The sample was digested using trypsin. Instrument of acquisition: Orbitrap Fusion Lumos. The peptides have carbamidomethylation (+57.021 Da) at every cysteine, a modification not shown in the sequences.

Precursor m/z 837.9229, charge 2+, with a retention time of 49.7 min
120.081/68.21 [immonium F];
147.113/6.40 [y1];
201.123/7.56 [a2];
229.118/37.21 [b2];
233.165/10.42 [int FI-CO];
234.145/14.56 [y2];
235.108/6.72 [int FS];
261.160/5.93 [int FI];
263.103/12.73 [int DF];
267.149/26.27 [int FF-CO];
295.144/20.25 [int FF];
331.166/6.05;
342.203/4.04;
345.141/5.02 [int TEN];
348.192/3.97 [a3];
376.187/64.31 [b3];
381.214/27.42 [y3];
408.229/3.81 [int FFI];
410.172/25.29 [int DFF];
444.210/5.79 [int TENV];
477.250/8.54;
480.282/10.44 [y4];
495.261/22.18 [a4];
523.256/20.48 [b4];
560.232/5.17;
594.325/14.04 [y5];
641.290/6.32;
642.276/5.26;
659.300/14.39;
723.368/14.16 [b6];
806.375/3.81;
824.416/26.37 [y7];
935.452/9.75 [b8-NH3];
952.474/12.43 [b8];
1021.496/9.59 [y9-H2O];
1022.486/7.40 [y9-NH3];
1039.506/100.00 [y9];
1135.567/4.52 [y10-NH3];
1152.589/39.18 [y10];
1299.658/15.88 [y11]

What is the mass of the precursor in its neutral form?
Neutral mass = 2 × (m/z − 1.00728) = 1673.831 Da.

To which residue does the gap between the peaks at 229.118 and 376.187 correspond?
Observed 147.069, residue mass 147.068, matched to phenylalanine (F).

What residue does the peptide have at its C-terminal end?
Lysine [K].

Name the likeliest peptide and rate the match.
IDFFISQTENVFSK
Confidence in the match: 99%

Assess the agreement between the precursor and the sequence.
Calc. m/z 837.9223, error +0.7 ppm.

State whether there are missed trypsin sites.
No.

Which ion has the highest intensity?
The peak at m/z 1039.506 belongs to y9, i.e. the last 9 residues (SQTENVFSK), charge 1+.